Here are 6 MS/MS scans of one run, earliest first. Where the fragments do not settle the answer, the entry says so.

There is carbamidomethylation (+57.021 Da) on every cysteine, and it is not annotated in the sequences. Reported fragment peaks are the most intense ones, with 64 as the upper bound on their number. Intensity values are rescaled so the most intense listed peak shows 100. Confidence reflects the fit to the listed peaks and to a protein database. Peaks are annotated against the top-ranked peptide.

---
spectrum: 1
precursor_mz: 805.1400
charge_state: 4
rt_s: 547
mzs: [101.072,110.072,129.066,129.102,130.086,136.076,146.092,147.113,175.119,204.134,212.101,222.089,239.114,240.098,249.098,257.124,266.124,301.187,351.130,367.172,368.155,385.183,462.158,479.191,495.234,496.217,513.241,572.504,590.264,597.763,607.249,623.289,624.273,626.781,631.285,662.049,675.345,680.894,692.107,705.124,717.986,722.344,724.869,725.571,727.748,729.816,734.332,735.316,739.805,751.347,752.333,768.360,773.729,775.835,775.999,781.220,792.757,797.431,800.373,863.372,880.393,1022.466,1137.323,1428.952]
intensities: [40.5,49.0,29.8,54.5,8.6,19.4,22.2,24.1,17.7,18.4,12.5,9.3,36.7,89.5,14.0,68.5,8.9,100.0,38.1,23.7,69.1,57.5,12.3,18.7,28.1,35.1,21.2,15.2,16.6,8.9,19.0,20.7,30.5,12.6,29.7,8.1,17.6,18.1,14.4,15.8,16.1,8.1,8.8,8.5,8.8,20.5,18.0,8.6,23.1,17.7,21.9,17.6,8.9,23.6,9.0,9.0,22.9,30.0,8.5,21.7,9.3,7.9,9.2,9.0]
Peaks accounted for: y1 (147.11), y2 (204.13), y3 (301.19), y6 (675.35), b2 (257.12), b3 (385.18), b4 (513.24), y1-H2O (129.10), y1-NH3 (130.09), b2-H2O (239.11), b2-NH3 (240.10), b3-H2O (367.17), b3-NH3 (368.16), b4-H2O (495.23), b4-NH3 (496.22), b5-H2O (623.29), b5-NH3 (624.27), b6-H2O (751.35), b6-NH3 (752.33), b7-NH3 (880.39), a1 (101.07), int QH (266.12), imm H (110.07)
Candidate peptides:
1) QQQQQQQQQQQQQQQQQQHVTSWPGK selected as M+1 (0.85)
2) something unlisted (0.15)
Theoretical neutral mass: 3215.5205 Da
Measured neutral mass: 3216.531 Da (M+1 peak)

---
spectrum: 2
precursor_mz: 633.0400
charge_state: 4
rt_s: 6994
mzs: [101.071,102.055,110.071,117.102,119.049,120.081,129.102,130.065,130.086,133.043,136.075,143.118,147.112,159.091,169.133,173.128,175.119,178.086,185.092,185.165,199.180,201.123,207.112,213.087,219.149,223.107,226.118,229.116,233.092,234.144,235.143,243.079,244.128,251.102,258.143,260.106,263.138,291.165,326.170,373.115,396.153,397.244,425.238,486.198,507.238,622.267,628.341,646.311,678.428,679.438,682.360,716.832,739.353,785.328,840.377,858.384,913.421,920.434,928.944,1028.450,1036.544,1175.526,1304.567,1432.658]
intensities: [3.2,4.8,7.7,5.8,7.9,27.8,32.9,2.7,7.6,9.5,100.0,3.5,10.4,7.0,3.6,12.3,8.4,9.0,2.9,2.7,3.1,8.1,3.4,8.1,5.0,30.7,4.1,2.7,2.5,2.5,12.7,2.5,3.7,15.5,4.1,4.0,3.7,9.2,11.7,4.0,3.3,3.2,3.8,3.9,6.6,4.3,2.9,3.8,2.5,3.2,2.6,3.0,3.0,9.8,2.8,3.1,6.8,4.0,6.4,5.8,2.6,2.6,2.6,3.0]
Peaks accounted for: y1 (147.11), y2 (234.14), y3 (291.17), y5 (507.24), y6 (622.27), y7 (785.33), y8 (913.42), y9 (1028.45), y10 (1175.53), y11 (1304.57), y12 (1432.66), y12^2 (716.83), y16^2 (928.94), b2 (251.10), y1-H2O (129.10), y1-NH3 (130.09), y16-NH3^2 (920.43), b2-H2O (233.09), b3-H2O (396.15), a2 (223.11), int PD-CO (185.09), int DL-CO (201.12), int PD (213.09), int DL (229.12), int YV-CO (235.14), int N(deam)K (244.13), int KE (258.14), int VC (260.11), int YV (263.14), int PDL (326.17), int CPD (373.12), int PDLV (425.24), int CPDL (486.20), imm E (102.06), imm F (120.08), imm C(cam) (133.04), imm Y (136.08)
Candidate peptides:
1) YSYVCPDLVKEFN(deam)KYDTDGSK (0.99)
Theoretical neutral mass: 2528.1417 Da
Measured neutral mass: 2528.131 Da

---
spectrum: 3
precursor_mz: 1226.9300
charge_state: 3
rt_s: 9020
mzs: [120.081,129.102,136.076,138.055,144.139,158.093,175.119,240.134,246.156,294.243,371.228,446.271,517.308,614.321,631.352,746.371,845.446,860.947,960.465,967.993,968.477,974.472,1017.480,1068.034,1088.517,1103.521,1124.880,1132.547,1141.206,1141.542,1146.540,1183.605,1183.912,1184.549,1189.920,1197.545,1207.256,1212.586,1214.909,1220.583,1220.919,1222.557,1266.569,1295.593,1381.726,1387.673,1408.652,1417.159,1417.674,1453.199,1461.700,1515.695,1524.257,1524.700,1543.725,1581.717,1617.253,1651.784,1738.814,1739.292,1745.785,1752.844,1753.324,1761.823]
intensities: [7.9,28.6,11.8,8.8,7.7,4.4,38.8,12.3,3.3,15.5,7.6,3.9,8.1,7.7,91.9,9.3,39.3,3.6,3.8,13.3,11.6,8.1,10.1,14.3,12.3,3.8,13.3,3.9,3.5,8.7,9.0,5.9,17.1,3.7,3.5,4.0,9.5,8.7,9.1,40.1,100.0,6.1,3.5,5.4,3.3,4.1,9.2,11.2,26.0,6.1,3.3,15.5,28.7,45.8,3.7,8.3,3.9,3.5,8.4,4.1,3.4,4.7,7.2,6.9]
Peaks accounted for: y1 (175.12), y2 (246.16), y4 (446.27), y5 (517.31), y6 (631.35), y7 (746.37), y8 (845.45), y9 (960.47), y10 (1088.52), y17^2 (967.99), y19^2 (1068.03), y20^2 (1132.55), y25^2 (1461.70), y28^3 (1103.52), y29^3 (1141.21), y30^3 (1183.91), b3 (371.23), b23^2 (1417.67), b25^2 (1524.70), b26^2 (1581.72), b27^2 (1617.25), b30^2 (1752.84), y1-NH3 (158.09), y6-NH3 (614.32), y24-NH3^2 (1387.67), y25-NH3^2 (1453.20), b2-H2O (240.13), b23-H2O^2 (1408.65), b25-H2O^2 (1515.70), b28-H2O^2 (1651.78), precursor-H2O^3 (1220.92), imm F (120.08), y29^3 13C (1141.54)
Candidate peptides:
1) EKLQEEMLQ(deam)REEAENTLQSFRQDVDNASLAR (0.45)
2) EKLQ(deam)EEMLQREEAENTLQSFRQDVDNASLAR (0.20)
3) EKLQEEMLQREEAENTLQ(deam)SFRQDVDNASLAR (0.15)
4) something unlisted (0.20)
The fragments leave the site open.
Measured neutral mass: 3677.768 Da

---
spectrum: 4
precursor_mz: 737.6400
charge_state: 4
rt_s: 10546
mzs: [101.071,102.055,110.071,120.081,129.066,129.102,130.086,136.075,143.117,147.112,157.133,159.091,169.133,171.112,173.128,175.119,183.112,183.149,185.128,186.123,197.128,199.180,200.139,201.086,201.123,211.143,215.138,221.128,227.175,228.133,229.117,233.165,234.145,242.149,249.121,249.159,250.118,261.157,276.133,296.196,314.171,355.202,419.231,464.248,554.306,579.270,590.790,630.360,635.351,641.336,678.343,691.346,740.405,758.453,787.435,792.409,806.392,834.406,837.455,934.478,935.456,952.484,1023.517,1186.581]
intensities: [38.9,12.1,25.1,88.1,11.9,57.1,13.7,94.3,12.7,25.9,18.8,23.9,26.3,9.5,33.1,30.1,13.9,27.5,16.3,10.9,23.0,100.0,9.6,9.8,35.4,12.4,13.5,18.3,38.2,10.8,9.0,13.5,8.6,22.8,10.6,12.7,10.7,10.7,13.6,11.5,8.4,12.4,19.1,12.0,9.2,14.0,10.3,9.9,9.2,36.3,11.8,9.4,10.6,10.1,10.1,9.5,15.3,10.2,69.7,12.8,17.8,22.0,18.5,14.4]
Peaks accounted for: y1 (147.11), y5 (554.31), y6 (641.34), y7 (740.41), y8 (837.46), y8^2 (419.23), y9 (952.48), y10 (1023.52), y11 (1186.58), b2 (227.18), b25^3 (934.48), y1-H2O (129.10), y1-NH3 (130.09), y2-H2O (200.14), y2-NH3 (201.12), y9-NH3 (935.46), a2 (199.18), int AL-CO (157.13), int PV-CO (169.13), int AL (185.13), int PV (197.13), int IT (215.14), int TF-CO (221.13), int LQ (242.15), int TF (249.12), int QF (276.13), imm Q (101.07), imm H (110.07), imm F (120.08), imm Y (136.08)
Candidate peptides:
1) IITFTKN(deam)NQFQALLQYADPVSAQHAK (0.25)
2) IITFTKNN(deam)QFQALLQYADPVSAQHAK (0.20)
3) IITFTKNNQFQ(deam)ALLQYADPVSAQHAK (0.15)
4) IITFTKNNQ(deam)FQALLQYADPVSAQHAK (0.15)
5) something unlisted (0.25)
The fragments leave the site open.
Measured neutral mass: 2946.531 Da

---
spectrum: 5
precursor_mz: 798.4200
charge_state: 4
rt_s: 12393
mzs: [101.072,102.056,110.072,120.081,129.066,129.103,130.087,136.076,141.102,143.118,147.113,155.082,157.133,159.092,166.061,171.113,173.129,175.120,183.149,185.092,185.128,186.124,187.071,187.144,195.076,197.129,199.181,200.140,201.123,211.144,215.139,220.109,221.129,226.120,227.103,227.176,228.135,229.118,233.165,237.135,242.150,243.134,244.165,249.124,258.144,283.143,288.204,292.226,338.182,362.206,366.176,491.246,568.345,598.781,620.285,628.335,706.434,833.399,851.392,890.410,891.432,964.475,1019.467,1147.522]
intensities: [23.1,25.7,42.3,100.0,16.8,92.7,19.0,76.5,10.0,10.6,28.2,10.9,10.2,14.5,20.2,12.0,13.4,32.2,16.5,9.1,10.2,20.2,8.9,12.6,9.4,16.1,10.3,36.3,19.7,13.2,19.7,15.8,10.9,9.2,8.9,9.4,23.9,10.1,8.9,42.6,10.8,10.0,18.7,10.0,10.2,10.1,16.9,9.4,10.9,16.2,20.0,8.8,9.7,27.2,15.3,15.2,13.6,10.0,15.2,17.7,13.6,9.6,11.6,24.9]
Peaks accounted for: y1 (147.11), y3 (362.21), y4 (491.25), y5 (620.29), y7 (833.40), y8 (890.41), y9 (1019.47), y11 (1147.52), b2 (237.14), b3 (366.18), b7 (851.39), b8 (964.48), y1-H2O (129.10), y1-NH3 (130.09), y2-NH3 (258.14), a3 (338.18), int LGA (242.15), imm Q (101.07), imm E (102.06), imm H (110.07)
Candidate peptides:
1) VHELNEEIGKLLAKVEQLGAEGNVEESQK (0.90)
Theoretical neutral mass: 3189.6517 Da
Measured neutral mass: 3189.651 Da

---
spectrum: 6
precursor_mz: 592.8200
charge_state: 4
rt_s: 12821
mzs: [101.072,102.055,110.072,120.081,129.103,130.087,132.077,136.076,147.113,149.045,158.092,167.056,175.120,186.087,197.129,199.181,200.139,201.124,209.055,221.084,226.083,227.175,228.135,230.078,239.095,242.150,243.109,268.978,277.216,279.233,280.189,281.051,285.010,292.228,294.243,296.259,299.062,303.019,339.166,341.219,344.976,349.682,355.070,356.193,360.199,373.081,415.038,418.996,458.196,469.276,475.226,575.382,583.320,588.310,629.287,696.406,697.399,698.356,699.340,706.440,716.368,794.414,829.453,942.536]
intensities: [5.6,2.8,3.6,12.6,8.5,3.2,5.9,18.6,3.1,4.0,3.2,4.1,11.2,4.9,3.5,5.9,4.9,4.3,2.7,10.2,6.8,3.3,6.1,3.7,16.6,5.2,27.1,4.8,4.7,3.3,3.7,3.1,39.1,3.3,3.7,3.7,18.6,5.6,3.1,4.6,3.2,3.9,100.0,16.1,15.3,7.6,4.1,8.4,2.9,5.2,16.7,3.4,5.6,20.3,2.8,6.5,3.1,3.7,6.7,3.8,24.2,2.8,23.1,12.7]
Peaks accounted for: y1 (175.12), y3 (360.20), y4 (475.23), y5 (588.31), y6 (716.37), y7 (829.45), y8 (942.54), b2 (243.11), b3 (356.19), b4 (469.28), b5 (583.32), b6 (696.41), y1-NH3 (158.09), y4-NH3 (458.20), y6-H2O (698.36), y6-NH3 (699.34), y6-H2O^2 (349.68), b2-NH3 (226.08), b3-NH3 (339.17), int ILN (341.22), imm Q (101.07)
Candidate peptides:
1) NQILNLTTDNANILLQIDNAR selected as M+1 (0.55)
2) NQILNLTTDN(deam)ANILLQIDNAR (0.20)
3) NQILNLTTDNAN(deam)ILLQIDNAR (0.15)
Measured neutral mass: 2367.251 Da (M+1 peak)

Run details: Sample from Homo sapiens. Recorded for this sample: material: peripheral blood mononuclear cells; treatment: untreated control; extract: nuclear proteins; method: Q Exactive LC-MS/MS. Digested with trypsin. Precursors were fragmented using HCD.